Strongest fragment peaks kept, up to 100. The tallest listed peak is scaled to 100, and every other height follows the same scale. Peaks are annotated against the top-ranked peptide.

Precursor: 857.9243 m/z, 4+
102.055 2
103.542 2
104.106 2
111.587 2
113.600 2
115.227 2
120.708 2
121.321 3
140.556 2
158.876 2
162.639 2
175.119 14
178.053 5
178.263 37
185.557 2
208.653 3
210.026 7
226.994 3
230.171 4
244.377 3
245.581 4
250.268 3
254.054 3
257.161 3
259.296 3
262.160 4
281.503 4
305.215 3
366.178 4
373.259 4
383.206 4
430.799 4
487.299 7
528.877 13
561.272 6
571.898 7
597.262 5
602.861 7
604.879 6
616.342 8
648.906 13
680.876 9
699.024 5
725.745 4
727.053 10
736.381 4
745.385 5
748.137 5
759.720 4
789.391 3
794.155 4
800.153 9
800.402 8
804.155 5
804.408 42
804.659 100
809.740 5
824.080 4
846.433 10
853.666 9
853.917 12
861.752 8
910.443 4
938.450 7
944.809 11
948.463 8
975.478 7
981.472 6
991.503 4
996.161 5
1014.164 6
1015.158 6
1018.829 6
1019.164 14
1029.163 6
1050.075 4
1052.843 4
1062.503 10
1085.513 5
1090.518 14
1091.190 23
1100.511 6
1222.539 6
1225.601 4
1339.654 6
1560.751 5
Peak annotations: E immonium at 102.055; y1 at 175.119; y2-17 at 257.161; intact tag at 305.215; y3 at 373.259; int PER at 383.206; y4 at 487.299; b10^2+ at 561.272; b5 at 597.262; y5 at 616.342; b17^3+ at 736.381; y6 at 745.385; y25^4+ at 804.408; y25^4+ isotope at 804.659; y7 at 846.433; p-17^4+ at 853.666; p-17^4+ isotope at 853.917; b20^3+ at 861.752; b22^3+ at 938.450; y22^3+ at 944.809; y8 at 975.478; b23^3+ at 981.472; y9 at 1062.503; b26^3+ at 1085.513; y10 at 1222.539
Proposed sequence: [+42.0106]-GDPERPEAARPEK[+304.2071]GEQLC[+57.0215]SETEENVVR - high, 90%
Modifications: acetylation on the N-terminus, a TMTpro tag on K13 and carbamidomethylation on C18
Monoisotopic mass: 3427.6599 Da
Precursor error: +2.4 ppm
Matched intensity: 45%
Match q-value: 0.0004
Source protein: Ribonucleoside-diphosphate reductase subunit M2 B (Rrm2b, Q6PEE3)
Position in protein: 2-28
Protein's organism: Mus musculus
Residues whose order the peaks leave open: G1-D2, P3-R5, P6-R10, P11-L17

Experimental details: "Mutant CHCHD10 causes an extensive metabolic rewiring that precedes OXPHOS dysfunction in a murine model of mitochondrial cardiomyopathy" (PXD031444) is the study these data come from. Organism: Mus musculus. Conditions of this sample: material: heart. For digestion, trypsin was used. The spectra come from Orbitrap Fusion Lumos, and fragmentation was by HCD.